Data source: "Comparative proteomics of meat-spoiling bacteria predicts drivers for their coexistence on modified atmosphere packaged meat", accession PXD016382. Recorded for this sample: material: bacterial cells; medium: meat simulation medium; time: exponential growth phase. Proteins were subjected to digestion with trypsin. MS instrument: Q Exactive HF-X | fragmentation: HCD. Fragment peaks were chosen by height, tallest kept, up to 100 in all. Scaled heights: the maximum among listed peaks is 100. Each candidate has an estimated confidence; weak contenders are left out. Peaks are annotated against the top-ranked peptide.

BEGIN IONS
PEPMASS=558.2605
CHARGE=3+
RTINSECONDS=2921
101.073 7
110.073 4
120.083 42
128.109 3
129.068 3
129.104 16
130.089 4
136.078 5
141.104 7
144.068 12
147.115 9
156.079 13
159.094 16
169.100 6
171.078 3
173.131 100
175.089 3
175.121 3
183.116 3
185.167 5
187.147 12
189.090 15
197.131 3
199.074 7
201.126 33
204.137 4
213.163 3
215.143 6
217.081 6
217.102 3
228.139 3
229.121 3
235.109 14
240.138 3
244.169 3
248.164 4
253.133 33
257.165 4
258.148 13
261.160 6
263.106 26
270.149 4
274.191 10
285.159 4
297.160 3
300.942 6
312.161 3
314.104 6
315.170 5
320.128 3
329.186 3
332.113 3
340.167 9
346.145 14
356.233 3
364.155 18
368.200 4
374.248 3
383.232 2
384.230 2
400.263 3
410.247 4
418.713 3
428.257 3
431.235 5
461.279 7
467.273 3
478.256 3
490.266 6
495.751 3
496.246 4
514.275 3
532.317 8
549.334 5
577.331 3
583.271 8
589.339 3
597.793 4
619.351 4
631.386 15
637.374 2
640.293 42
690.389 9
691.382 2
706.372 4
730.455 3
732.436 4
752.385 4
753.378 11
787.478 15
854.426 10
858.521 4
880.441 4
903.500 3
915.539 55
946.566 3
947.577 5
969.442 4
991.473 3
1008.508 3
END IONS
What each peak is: 147.115 is y1+ +K, 514.275 is y4+ +YGF, 752.385 is y6+ +TH, 880.441 is y7+ +Q, 1008.508 is y8+ +Q, 597.793 is y9++ +W, 217.081 is b2+ +DT, 332.113 is b3+ +D, 129.104 is y1-H2O+, 130.089 is y1-NH3+, 991.473 is y8-NH3+, 495.751 is y8-H2O++, 496.246 is y8-NH3++, 199.074 is b2-H2O+, 314.104 is b3-H2O+, 189.090 is a2+, 101.073 is Imm-Q, 110.073 is Imm-H, 120.083 is Imm-F, 136.078 is Imm-Y, 159.094 is Imm-W
Proposed peptide: DTDFWQQTHYGFK - 99%
Modifications: none | Precursor mass error: +16.7 ppm | Bond coverage: 8 of 12 | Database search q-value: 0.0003 | Order not fixed by the main ion series: D1-T2, T8-H9, Y10-F12